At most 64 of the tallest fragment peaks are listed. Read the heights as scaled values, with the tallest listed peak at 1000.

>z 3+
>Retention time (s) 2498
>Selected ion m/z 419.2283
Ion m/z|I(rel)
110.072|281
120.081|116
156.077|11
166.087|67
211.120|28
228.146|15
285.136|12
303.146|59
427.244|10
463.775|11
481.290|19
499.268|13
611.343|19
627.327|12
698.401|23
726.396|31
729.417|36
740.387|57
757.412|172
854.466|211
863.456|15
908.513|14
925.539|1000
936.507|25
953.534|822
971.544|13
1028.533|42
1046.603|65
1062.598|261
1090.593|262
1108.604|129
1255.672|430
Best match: ARPRFEPVHF
Confidence in the match: near certain
Modifications: none
Theoretical neutral mass: 1254.6622 Da
Precursor error: +0.7 ppm
Bonds covered: 5 of 9
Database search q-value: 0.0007
From protein: NF-kappa-B-repressing factor (NKRF, O15226)
Protein's organism: Homo sapiens
Measured neutral mass: 1254.663 Da
Order not shown by the fragments: A1-R2, P3-E6
Fragment annotation: 110.072 [immonium H], 120.081 [immonium F], 166.087 [y1+], 211.120 [b2-NH3+], 228.146 [b2+], 285.136 [y2-H2O+], 303.146 [y2+], 499.268 [y4+], 611.343 [b5-NH3+], 627.327 [int(PRFEP)], 726.396 [int(PRFEPV)], 729.417 [a6+], 740.387 [b6-NH3+], 757.412 [b6+], 854.466 [b7+], 925.539 [a8+], 936.507 [b8-NH3+], 953.534 [b8+], 1028.533 [y8+], 1062.598 [a9+], 1090.593 [b9+], 1255.672 [prec+]

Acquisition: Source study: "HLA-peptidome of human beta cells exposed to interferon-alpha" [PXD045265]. Origin (species): Homo sapiens. Protease: none. Mass spectrometer: Q Exactive HF.